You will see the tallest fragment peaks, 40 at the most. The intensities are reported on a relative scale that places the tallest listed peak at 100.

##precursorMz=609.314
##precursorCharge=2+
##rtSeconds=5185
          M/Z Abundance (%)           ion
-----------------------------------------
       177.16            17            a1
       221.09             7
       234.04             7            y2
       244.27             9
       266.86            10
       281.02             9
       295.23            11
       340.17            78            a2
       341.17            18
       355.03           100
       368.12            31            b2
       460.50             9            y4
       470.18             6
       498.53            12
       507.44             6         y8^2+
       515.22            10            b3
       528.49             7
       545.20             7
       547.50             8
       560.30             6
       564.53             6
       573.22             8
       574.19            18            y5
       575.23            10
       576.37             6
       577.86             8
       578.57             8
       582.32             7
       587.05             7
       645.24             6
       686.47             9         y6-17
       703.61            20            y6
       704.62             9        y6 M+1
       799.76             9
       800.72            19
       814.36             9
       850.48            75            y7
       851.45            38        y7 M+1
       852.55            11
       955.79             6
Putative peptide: [+57.0215]-FYFENLLSK, 80%

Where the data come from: The sample is from Homo sapiens. Conditions of this sample: strain: 38HK (HPV38 E6/E7-transformed keratinocytes); material: nuclear protein extract; extract: tandem affinity purification (IgG then calmodulin). Proteolysis was carried out with trypsin. MS instrument: LTQ Orbitrap Elite | fragmentation: CID. Fragment masses are of low resolution, good to about 0.5 m/z.